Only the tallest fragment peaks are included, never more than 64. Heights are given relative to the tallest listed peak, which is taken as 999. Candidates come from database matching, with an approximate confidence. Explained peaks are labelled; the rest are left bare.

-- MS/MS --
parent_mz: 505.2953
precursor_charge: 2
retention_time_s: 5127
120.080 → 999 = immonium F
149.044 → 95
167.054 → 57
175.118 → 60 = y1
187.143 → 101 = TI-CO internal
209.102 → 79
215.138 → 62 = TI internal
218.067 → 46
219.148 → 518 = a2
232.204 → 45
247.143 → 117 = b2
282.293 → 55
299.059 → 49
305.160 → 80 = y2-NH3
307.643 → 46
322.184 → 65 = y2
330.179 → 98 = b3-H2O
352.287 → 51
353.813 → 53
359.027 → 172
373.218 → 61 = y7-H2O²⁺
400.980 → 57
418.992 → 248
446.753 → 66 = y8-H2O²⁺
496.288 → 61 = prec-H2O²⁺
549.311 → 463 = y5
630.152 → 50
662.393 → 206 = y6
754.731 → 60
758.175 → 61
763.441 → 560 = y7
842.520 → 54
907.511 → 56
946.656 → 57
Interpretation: VFTIGAVFR (high, 99%)
Error: +0.4 ppm | Explained intensity: 72% | Bonds covered: 5 of 8 | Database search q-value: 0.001

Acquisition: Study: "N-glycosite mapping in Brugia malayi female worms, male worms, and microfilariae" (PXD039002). Species: Brugia malayi. Enzymatic digestion was performed using trypsin. Recorded with HCD fragmentation (instrument: Q Exactive).